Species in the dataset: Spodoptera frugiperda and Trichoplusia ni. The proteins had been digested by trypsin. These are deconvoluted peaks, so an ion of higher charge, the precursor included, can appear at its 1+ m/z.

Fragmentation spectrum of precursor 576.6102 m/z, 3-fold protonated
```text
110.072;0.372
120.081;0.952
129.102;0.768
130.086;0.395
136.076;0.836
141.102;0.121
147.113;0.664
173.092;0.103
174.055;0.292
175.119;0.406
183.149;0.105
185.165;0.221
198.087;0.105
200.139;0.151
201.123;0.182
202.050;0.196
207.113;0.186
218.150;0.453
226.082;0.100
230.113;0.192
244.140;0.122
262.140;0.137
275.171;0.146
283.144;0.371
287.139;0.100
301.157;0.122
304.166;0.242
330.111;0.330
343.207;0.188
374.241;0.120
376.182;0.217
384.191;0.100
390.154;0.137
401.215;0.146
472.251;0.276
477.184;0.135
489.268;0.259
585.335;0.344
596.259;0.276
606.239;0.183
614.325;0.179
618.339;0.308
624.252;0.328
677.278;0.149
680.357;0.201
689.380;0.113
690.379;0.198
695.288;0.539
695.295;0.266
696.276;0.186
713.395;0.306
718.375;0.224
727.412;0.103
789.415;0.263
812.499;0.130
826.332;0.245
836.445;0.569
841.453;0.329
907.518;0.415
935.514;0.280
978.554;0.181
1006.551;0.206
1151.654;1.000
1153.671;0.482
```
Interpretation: [Formyl]-HSHSFAMLATQLNDK
Match probability: 70%
Not ruled out: HS[Formyl]HSFAMLATQLNDK, probability 15%
Localization is not certain.
Measured neutral mass: 1726.809 Da
Fragment matches, taking the likeliest candidate:
110.072	Imm-H
120.081	Imm-F
129.102	y1-H2O
130.086	y1-NH3
147.113	y1
262.140	y2
376.182	y3
390.154	b3
477.184	b4
489.268	y4
596.259	a5
606.239	b5-H2O
624.252	b5
677.278	b6-H2O
695.288	b6
718.375	y6
789.415	y7
826.332	b7